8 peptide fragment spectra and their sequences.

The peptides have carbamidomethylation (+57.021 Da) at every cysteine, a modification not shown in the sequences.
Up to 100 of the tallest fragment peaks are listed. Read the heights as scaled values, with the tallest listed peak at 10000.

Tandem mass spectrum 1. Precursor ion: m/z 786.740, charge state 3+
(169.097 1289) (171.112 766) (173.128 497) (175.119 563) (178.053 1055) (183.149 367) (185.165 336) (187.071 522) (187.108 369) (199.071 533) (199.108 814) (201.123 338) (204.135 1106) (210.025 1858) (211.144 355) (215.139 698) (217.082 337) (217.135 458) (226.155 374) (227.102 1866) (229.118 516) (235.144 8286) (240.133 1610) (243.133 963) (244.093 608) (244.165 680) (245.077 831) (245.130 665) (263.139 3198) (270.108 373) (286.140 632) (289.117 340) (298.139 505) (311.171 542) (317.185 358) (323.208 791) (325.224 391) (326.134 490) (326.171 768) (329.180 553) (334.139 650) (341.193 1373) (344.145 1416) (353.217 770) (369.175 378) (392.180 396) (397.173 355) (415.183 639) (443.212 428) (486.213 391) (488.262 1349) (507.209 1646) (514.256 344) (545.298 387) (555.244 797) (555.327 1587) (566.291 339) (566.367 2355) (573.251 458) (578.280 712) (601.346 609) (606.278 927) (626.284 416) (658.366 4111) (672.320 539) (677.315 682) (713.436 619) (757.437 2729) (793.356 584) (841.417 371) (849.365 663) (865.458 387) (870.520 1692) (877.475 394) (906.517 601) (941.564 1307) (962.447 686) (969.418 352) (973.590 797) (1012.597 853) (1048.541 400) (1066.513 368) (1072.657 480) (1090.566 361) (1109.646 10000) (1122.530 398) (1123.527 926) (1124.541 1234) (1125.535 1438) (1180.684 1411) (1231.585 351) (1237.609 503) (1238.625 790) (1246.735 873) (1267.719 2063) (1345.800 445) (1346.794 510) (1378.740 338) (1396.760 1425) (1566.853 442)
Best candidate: YVEDVADGLESAPAALVGLFHGK [0.99]
Modifications: none
Fragment ions:
- internal AP, 169.097
- internal VA, 171.112
- internal AD, 187.071
- y2-NH3+, 187.108
- internal ES-H2O, 199.071
- internal VE-CO, 201.123
- y2+, 204.135
- internal LE-CO, 215.139
- internal ES, 217.082
- internal VE, 229.118
- a2+, 235.144
- internal APA, 240.133
- internal LE, 243.133
- internal ADG, 244.093
- internal ED, 245.077
- b2-H2O+, 245.130
- b2+, 263.139
- internal DVA, 286.140
- internal APAA, 311.171
- internal VED-H2O, 326.134
- y3+, 341.193
- internal VED, 344.145
- internal PAAL, 353.217
- b3+, 392.180
- internal EDVA, 415.183
- internal VEDV, 443.212
- y4+, 488.262
- b4+, 507.209
- y11++, 555.327
- a5+, 578.280
- y5+, 601.346
- b5+, 606.278
- y6+, 658.366
- b6+, 677.315
- y7+, 757.437
- b8+, 849.365
- y8+, 870.520
- y9+, 941.564
- b9+, 962.447
- y10+, 1012.597
- y21++, 1048.541
- y11+, 1109.646
- y12+, 1180.684
- y13+, 1267.719
- y14-H2O+, 1378.740
- y14+, 1396.760
- y16+, 1566.853

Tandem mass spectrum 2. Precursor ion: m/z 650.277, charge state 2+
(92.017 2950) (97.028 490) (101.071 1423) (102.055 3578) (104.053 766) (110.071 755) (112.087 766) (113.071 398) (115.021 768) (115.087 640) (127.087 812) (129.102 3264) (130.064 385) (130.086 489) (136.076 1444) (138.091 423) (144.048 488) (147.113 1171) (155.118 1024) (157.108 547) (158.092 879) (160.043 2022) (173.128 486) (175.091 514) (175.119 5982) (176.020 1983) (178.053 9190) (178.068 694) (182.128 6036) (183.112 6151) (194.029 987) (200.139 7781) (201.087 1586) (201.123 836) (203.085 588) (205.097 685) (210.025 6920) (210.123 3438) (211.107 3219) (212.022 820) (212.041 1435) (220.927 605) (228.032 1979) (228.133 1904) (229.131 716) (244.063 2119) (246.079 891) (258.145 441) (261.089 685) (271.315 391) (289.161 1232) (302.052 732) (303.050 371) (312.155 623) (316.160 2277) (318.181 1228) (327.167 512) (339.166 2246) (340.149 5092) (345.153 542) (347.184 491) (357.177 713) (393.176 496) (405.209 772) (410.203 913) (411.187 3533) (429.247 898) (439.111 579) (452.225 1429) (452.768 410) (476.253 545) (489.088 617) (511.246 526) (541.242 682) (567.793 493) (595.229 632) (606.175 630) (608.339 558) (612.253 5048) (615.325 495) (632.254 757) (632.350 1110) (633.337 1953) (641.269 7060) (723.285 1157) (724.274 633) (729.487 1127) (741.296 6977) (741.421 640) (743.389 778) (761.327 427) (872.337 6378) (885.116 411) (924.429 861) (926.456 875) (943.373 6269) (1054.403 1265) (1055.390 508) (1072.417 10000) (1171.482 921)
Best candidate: QVEAMECYNR [0.99]
Modifications: only the fixed ones
Fragment ions:
- a1+, 101.071
- imm. E, 102.055
- imm. M, 104.053
- imm. R-NH3, 112.087
- imm. Y, 136.076
- y1-H2O+, 157.108
- y1-NH3+, 158.092
- internal AM-CO, 175.091
- y1+, 175.119
- a2+, 200.139
- internal EA, 201.087
- internal AM, 203.085
- b2-H2O+, 210.123
- b2-NH3+, 211.107
- b2+, 228.133
- internal ME, 261.089
- y2+, 289.161
- b3-H2O+, 339.166
- b3-NH3+, 340.149
- b3+, 357.177
- b4-H2O+, 410.203
- b4-NH3+, 411.187
- y3+, 452.225
- b5-H2O+, 541.242
- y4-NH3+, 595.229
- y4+, 612.253
- parent-H2O++, 641.269
- y5-H2O+, 723.285
- y5-NH3+, 724.274
- y5+, 741.296
- y6+, 872.337
- y7+, 943.373
- y8-H2O+, 1054.403
- y8-NH3+, 1055.390
- y8+, 1072.417
- y9+, 1171.482

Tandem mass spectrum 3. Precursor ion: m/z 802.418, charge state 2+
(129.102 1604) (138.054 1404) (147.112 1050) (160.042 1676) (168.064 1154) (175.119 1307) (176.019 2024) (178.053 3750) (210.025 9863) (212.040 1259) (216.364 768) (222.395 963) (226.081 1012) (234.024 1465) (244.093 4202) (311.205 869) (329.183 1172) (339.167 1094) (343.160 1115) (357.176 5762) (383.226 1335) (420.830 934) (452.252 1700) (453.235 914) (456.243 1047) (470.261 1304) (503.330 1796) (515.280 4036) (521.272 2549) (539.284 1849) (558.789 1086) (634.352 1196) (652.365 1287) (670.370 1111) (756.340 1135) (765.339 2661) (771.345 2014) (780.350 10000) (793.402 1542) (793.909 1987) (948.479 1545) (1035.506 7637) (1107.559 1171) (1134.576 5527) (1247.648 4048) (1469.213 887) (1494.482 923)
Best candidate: QDIIVSNSEDKSIR [0.99]
Modifications: none
Fragment ions:
- y1+, 175.119
- b2-H2O+, 226.081
- b2+, 244.093
- a3+, 329.183
- b3-H2O+, 339.167
- b3+, 357.176
- b4-H2O+, 452.252
- b4-NH3+, 453.235
- b4+, 470.261
- y4+, 503.330
- y10-H2O++, 558.789
- parent-NH3++, 793.909
- y8+, 948.479
- y9+, 1035.506
- y10+, 1134.576
- y11+, 1247.648

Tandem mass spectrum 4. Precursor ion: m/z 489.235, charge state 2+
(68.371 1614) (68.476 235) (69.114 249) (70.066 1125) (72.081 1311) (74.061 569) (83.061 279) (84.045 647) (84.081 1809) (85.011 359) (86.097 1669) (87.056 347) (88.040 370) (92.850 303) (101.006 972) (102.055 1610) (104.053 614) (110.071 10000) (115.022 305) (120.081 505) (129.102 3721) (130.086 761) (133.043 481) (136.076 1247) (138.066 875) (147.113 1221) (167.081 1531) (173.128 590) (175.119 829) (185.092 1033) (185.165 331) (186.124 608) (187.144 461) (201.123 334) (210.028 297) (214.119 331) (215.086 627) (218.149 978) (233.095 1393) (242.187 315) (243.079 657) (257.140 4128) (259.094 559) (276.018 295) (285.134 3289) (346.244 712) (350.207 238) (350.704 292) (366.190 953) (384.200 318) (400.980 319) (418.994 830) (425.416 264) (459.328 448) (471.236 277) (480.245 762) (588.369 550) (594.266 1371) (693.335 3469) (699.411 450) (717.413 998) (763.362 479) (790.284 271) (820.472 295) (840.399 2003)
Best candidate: HFVSACTR [0.99]
Modifications: only the fixed ones
Fragment ions:
- imm. V, 72.081
- imm. T, 74.061
- imm. H, 110.071
- imm. F, 120.081
- imm. C(cam), 133.043
- y1+, 175.119
- a2+, 257.140
- b2+, 285.134
- b3-H2O+, 366.190
- b3+, 384.200
- b4+, 471.236
- y5+, 594.266
- y6+, 693.335
- y7+, 840.399

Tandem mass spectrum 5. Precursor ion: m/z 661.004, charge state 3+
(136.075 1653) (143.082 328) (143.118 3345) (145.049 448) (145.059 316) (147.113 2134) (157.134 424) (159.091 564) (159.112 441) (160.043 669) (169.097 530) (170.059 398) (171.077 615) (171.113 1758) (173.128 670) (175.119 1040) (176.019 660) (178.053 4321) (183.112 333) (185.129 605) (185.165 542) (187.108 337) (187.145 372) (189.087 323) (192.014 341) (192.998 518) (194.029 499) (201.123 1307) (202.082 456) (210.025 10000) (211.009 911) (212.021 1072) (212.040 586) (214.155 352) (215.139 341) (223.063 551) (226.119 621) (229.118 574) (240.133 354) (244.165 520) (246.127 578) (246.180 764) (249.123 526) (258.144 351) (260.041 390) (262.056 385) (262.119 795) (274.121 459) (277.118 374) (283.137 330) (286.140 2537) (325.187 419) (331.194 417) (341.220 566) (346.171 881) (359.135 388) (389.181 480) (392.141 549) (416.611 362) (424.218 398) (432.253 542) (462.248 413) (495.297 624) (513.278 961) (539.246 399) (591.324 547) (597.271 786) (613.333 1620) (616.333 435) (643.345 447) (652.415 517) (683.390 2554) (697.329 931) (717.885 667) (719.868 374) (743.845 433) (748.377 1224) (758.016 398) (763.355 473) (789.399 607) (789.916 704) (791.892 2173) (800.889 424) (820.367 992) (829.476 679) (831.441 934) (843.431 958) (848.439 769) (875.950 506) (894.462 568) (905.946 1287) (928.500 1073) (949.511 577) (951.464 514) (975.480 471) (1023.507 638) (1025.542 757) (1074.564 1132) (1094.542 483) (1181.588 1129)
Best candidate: AVDLSGGSISAEKVQDNYK [0.99]
Modifications: none
Fragment ions:
- imm. Y, 136.075
- a2+, 143.118
- y1+, 147.113
- b2+, 171.113
- internal SGG, 202.082
- a3+, 258.144
- b3+, 286.140
- y3+, 424.218
- y4+, 539.246
- y13++, 719.868
- y14++, 748.377
- y15++, 791.892
- y16++, 848.439
- y7+, 894.462
- y17++, 905.946
- y8+, 1023.507
- y9+, 1094.542
- y10+, 1181.588

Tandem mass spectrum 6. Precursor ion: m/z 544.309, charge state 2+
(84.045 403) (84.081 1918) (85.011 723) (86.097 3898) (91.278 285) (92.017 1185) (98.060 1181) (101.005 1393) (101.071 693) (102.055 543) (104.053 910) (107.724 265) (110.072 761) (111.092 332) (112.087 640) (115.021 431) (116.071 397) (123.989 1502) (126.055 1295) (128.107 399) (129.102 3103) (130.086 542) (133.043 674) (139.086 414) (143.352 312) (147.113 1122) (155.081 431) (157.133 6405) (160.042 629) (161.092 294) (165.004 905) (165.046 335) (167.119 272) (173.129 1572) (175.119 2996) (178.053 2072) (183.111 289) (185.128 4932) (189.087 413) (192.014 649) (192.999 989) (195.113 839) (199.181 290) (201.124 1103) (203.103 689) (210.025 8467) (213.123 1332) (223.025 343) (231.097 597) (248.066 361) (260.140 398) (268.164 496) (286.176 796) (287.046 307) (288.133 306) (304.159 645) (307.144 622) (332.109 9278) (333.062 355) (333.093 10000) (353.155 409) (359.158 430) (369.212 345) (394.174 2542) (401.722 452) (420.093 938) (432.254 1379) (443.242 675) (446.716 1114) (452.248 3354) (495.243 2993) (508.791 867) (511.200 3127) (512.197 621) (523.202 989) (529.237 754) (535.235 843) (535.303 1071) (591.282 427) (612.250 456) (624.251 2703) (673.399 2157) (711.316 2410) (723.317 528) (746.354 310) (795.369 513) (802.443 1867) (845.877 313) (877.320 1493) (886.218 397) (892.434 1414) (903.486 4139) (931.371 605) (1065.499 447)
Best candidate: ALTEQLKER [0.99]
Modifications: none
Fragment ions:
- imm. E-H2O, 84.045
- imm. K-NH3, 84.081
- imm. L/I, 86.097
- imm. Q, 101.071
- imm. E, 102.055
- imm. R-NH3, 112.087
- a2+, 157.133
- b2-H2O+, 167.119
- y1+, 175.119
- b2+, 185.128
- b3-H2O+, 268.164
- b3+, 286.176
- y2+, 304.159
- internal TEQ, 359.158
- y6++, 401.722
- y3+, 432.254
- y7-H2O++, 443.242
- y7++, 452.248
- y8++, 508.791
- parent-H2O++, 535.303
- y5+, 673.399
- y6+, 802.443
- y7+, 903.486

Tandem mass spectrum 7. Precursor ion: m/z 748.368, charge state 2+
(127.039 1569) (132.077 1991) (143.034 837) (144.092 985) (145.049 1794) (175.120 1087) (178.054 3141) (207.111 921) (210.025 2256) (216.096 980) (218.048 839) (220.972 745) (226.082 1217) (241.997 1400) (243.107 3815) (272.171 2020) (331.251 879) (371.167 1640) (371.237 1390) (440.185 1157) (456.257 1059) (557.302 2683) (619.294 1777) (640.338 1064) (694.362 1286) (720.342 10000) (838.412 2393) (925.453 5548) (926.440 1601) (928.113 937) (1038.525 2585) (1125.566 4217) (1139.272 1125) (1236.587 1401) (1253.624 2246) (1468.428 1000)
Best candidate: NQQSLSGSHGEVPR [0.99]
Modifications: none
Fragment ions:
- y1+, 175.120
- internal QS, 216.096
- b2-NH3+, 226.082
- b2+, 243.107
- y2+, 272.171
- b3+, 371.167
- y3+, 371.237
- b4-H2O+, 440.185
- y5+, 557.302
- y6+, 694.362
- y8+, 838.412
- y9+, 925.453
- y10+, 1038.525
- y11+, 1125.566
- y12-NH3+, 1236.587
- y12+, 1253.624

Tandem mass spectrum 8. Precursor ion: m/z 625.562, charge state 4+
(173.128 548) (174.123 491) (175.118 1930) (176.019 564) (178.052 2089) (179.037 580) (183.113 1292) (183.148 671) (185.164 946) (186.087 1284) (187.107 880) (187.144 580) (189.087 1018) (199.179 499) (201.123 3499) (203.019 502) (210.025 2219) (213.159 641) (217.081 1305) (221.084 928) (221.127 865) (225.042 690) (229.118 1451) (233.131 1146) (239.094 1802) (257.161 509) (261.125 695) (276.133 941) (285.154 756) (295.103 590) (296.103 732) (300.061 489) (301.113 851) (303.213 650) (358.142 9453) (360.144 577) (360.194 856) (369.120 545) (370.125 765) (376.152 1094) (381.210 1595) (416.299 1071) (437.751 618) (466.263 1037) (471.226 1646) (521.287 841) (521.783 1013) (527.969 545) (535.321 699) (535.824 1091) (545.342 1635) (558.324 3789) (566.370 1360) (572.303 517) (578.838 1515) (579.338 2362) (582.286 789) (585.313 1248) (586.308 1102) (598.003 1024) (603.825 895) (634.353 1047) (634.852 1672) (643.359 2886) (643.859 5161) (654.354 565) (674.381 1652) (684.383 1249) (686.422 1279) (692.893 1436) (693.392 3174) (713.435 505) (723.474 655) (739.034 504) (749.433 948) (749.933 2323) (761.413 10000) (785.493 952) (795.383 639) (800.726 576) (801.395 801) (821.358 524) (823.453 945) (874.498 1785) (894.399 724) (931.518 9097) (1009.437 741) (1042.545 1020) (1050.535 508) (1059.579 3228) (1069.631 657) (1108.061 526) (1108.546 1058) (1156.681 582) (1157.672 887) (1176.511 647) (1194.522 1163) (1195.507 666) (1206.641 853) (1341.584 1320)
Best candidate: VGQDGVMRDFSTFQGISEELKR [0.99]
Modifications: none
Fragment ions:
- y1+, 175.118
- a3+, 257.161
- b3+, 285.154
- internal GQD, 301.113
- y2+, 303.213
- y6++, 381.210
- y3+, 416.299
- y7++, 437.751
- y8++, 466.263
- y9-H2O++, 521.287
- y9-NH3++, 521.783
- y4+, 545.342
- y10++, 603.825
- y11++, 654.354
- y5+, 674.381
- y19+++, 739.034
- y6+, 761.413
- y21+++, 800.726
- y7+, 874.498
- y8+, 931.518
- y9-NH3+, 1042.545
- y18++, 1050.535
- y9+, 1059.579
- y19++, 1108.061
- y10+, 1206.641

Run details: The sample was sourced from Arabidopsis thaliana. Digestion: trypsin.